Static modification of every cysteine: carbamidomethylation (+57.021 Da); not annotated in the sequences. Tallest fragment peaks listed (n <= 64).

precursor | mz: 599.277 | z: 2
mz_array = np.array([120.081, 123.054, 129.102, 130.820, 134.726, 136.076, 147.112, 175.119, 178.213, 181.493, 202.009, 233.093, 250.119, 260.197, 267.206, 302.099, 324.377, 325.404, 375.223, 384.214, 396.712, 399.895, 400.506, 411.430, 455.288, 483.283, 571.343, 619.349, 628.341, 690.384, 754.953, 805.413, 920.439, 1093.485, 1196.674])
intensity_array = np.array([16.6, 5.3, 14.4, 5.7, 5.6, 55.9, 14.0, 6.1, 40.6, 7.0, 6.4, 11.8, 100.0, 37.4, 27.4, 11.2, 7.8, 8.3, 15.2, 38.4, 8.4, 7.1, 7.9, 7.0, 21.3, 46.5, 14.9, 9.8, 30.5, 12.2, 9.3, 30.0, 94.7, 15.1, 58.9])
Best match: NYDDALMDLK (99%)
PTMs: none
Chemical formula: C51H80N12O19S
Monoisotopic mass: 1196.5383 Da
Share of listed intensity explained: 49%
Cleavages seen: 7 of 9
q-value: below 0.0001
Observed mass: 1196.539 Da
Annotation: {"129.10": "y1-H2O", "136.08": "immonium Y", "147.11": "y1", "250.12": "a2", "260.20": "y2", "302.10": "DDA internal", "375.22": "y3", "619.35": "y5", "690.38": "y6", "805.41": "y7", "920.44": "y8"}

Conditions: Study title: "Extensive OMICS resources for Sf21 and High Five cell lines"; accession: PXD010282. The study covers Spodoptera frugiperda and Trichoplusia ni. Experimental condition: strain: High Five; material: cells; extract: tryptic peptides, high pH reversed-phase prefractionated; method: MaxQuant Andromeda peak list, HCD FTMS. Cleavage enzyme: trypsin. Fragment peaks have been charge-reduced to 1+ wherever their charge could be determined.